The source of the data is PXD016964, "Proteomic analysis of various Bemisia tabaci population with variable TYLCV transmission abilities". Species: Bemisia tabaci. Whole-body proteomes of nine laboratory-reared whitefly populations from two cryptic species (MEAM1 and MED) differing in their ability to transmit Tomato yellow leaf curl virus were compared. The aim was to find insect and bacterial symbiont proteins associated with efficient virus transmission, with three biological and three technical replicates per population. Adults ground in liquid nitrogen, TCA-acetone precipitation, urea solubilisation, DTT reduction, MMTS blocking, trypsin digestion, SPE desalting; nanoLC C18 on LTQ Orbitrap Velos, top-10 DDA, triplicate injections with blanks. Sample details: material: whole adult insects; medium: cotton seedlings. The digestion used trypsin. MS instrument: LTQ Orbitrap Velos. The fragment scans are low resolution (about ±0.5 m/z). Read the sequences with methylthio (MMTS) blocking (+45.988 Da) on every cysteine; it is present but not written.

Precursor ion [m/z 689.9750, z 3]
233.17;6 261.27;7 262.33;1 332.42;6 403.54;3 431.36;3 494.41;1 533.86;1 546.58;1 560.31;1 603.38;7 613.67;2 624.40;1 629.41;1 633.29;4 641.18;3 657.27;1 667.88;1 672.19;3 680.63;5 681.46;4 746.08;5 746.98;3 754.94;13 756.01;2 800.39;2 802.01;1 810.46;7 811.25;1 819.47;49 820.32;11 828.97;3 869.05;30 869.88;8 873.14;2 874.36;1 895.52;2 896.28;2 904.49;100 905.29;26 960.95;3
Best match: FLAVEQDCENEDASKAPR (99%)
PTMs: only the fixed ones | Theoretical neutral mass: 2066.9037 Da | Share of listed intensity explained: 71% | Bond coverage: 6 of 17 | Protein match: Uncharacterized protein (BEMITA_LOCUS7900, A0A9P0ABJ0) | Position in protein: 67-84 | Taxon: Bemisia tabaci | Observed mass: 2066.903 Da | Residues whose order the peaks leave open: Q6-D7, C8-R18
Peaks accounted for:
a_2+	233.17
b_2+	261.27
b_3+	332.42
b_4+	431.36
y_11++	633.29
y_17+++	641.18
y_13-H2O++	746.08
y_13++	754.94
y_14-H2O++	810.46
y_14++	819.47
y_15++	869.05
y_16-H2O++	895.52
y_16++	904.49
y_17++	960.95